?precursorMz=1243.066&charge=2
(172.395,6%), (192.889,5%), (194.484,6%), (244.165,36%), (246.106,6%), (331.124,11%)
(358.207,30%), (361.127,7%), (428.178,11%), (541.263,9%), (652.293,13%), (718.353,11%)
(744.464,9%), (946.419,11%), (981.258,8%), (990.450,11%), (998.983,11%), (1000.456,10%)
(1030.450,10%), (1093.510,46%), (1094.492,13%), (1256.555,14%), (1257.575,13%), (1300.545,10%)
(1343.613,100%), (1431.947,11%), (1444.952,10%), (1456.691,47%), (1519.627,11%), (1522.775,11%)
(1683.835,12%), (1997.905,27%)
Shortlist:
- SASDQPSENLISYFNNC(cam)TVNPK - high, 90%
Molecular formula: C105H161N29O39S
Calculated monoisotopic mass: 2484.1227 Da
Share of listed intensity explained: 65%
Bond coverage: 10 of 21
Source protein: Retinoblastoma-associated protein (RB1, P06400)
Residues: 391-412
Species: Homo sapiens
Peak identities:
mz,ion
244.165,y2
246.106,b3
331.124,internal-SDQ
358.207,y3
428.178,internal-SDQP
541.263,internal-PSENL
718.353,y6
990.450,y17-NH3++
998.983,y17++
1093.510,y9
1256.555,y10
1343.613,y11
1456.691,y12
1683.835,y14

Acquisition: The sample analysed here came from Homo sapiens. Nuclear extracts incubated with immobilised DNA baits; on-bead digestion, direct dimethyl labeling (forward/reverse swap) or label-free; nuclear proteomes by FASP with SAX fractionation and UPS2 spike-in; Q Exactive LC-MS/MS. Experimental condition: strain: K562; treatment: none (nuclear proteome); extract: nuclear extract, FASP digest; method: label-free, SAX fractionation; fraction: SAX pH 6. The technique used to fragment the peptides was HCD.